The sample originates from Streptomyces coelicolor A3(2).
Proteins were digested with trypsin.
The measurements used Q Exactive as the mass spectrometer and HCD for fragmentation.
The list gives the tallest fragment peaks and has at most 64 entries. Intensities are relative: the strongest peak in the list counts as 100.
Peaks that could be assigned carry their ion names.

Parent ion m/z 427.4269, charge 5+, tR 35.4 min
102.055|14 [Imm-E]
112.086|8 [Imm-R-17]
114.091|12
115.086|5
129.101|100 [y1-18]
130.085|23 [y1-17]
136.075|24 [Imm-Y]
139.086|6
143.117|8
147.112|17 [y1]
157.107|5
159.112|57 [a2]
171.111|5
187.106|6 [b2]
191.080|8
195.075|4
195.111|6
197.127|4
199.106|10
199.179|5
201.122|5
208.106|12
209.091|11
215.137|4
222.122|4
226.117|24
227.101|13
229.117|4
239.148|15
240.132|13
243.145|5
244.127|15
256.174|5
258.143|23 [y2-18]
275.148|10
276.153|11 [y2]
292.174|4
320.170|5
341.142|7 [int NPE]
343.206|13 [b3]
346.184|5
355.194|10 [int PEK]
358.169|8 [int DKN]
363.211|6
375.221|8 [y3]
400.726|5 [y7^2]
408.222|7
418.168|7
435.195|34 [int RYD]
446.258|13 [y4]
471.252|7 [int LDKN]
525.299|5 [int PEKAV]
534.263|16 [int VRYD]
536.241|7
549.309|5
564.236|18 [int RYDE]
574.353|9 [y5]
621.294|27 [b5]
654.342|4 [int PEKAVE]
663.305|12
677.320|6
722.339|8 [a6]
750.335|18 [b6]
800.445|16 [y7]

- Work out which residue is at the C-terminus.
  K, that is, lysine.

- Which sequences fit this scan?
  1. SVRYDELLDKNPEKAVEK - 99%

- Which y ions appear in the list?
  y1, y2, y3, y4, y5 and y7.

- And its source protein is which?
  Large ribosomal subunit protein uL13 (rplM, Q53874), residues 86 to 103.

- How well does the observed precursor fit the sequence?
  The error is -6.2 ppm relative to the theoretical m/z of 427.4295.